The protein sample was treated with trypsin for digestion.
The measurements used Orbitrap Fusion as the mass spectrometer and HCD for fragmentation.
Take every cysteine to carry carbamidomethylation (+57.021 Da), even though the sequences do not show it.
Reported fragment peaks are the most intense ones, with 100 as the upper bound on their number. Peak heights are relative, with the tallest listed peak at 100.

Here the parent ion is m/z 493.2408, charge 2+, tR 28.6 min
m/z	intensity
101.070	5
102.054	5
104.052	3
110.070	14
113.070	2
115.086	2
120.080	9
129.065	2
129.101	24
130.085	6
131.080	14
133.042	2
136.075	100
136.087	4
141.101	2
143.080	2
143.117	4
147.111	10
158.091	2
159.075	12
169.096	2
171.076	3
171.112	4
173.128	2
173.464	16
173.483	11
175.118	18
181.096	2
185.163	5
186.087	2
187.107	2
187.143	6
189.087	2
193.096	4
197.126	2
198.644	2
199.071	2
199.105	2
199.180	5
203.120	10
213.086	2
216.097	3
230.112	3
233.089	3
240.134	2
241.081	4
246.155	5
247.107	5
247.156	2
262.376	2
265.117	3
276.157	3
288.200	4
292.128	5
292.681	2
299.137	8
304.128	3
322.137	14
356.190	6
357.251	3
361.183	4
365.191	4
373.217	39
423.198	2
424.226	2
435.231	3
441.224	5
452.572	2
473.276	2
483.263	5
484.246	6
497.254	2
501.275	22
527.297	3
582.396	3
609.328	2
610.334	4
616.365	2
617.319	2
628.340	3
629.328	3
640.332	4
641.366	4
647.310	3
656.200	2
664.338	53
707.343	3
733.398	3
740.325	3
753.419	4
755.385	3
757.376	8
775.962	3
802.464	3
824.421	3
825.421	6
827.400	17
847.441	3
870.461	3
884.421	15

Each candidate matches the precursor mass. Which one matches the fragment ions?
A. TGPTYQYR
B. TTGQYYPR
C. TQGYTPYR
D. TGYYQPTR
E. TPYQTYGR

Answer D: TGYYQPTR.

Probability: 0.99
Peak annotations: [(101.07, "imm Q"), (131.08, "a2"), (136.08, "imm Y"), (158.09, "y1-17"), (159.08, "b2"), (171.11, "internal PT-28"), (175.12, "y1"), (181.10, "internal PT-18"), (199.11, "internal PT"), (292.13, "internal YQ"), (304.13, "b3-18"), (322.14, "b3"), (356.19, "y3-17"), (373.22, "y3"), (483.26, "y4-18"), (484.25, "y4-17"), (501.28, "y4"), (647.31, "y5-17"), (664.34, "y5"), (827.40, "y6"), (884.42, "y7")]